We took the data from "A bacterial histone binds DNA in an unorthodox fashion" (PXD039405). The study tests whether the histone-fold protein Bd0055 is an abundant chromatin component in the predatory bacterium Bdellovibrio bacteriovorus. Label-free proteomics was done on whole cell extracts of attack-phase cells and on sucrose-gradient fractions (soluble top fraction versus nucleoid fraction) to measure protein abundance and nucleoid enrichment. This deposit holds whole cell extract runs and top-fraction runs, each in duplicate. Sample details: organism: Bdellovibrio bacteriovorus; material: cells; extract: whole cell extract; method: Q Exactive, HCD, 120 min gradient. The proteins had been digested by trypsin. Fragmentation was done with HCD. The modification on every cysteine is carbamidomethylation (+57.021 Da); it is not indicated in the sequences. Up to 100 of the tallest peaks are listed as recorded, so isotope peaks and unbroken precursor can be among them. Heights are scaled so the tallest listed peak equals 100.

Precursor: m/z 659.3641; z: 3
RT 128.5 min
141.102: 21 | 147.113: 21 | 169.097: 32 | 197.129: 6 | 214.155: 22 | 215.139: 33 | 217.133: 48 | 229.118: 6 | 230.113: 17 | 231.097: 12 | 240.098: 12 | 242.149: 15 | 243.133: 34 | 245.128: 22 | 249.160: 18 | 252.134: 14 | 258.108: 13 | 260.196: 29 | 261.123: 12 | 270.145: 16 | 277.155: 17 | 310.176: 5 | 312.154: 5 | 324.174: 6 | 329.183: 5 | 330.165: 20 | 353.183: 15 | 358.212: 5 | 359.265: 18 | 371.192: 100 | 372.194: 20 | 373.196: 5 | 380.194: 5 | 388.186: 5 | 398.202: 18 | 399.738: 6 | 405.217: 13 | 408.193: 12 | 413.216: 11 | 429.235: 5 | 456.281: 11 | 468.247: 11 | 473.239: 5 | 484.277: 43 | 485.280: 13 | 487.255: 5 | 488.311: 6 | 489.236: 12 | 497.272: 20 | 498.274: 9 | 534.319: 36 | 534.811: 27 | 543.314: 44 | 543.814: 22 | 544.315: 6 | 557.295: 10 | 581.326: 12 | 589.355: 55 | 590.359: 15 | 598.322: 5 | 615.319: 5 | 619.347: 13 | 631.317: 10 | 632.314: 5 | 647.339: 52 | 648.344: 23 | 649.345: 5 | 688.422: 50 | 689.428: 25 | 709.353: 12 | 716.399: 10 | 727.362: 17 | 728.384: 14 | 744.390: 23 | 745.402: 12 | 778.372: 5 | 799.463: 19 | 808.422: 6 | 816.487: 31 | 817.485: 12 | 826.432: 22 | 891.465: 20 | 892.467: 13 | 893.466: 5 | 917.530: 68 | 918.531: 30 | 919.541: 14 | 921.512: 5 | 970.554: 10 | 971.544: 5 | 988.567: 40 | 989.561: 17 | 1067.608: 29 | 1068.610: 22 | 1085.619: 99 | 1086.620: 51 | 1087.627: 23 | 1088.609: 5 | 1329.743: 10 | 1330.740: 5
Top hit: LEQIYPFPATQVTEVLK
Posterior probability: 99%
Close rivals: none close
Error: +1.9 ppm | Protein: oxoglutarate dehydrogenase (succinyl-transferring) (B9G79_05650, A0A1Z3N6K0) | Organism: Bdellovibrio bacteriovorus | Residues the ladder does not order: L1-E2
Labelled peaks: b3 at 371.192; y10 at 1085.619; y8 at 917.530; y5 at 589.355; b5 at 647.339; y10+i at 1086.620; y6 at 688.422; int(PF-CO) at 217.133; y10²⁺ at 543.314; b4 at 484.277; y9 at 988.567; b2 at 243.133; a2 at 215.139; int(PA) at 169.097; y7 at 816.487; y8+i at 918.531; y10-H2O at 1067.608; y2 at 260.196; y6+i at 689.428; b6 at 744.390; y10+2i at 1087.627; b5+i at 648.344; y10²⁺+i at 543.814; y10-H2O+i at 1068.610; int(PF) at 245.128; int(QI-CO) at 214.155; int(PA-CO) at 141.102; y1 at 147.113; b3+i at 372.194; int(VTE) at 330.165; b7 at 891.465; int(PATQV) at 497.272; y7-NH3 at 799.463; int(IY-CO) at 249.160; int(PATQ) at 398.202; y3 at 359.265; int(TQ) at 230.113; b6-NH3 at 727.362; int(IY) at 277.155; int(PAT) at 270.145; int(QI) at 242.149; y5+i at 590.359; b3-H2O at 353.183; y8+2i at 919.541; int(PAT-H2O) at 252.134; int(EQ) at 258.108; b7+i at 892.467; a5 at 619.347; b4+i at 485.280; int(TE) at 231.097; int(YPF) at 408.193; y7+i at 817.485; int(EQ-H2O) at 240.098; int(YP) at 261.123; int(PFPA) at 413.216; a4 at 456.281; y9-H2O at 970.554; a6 at 716.399; y12 at 1329.743; int(PATQV)+i at 498.274; y10²⁺+2i at 544.315; y4 at 488.311; int(EV) at 229.118; y7-H2O²⁺ at 399.738; y12+i at 1330.740; b7+2i at 893.466; int(TQV) at 329.183; b5+2i at 649.345; int(PATQVT) at 598.322; int(VTEV) at 429.235; b3+2i at 373.196; int(VTE-H2O) at 312.154; y9-NH3 at 971.544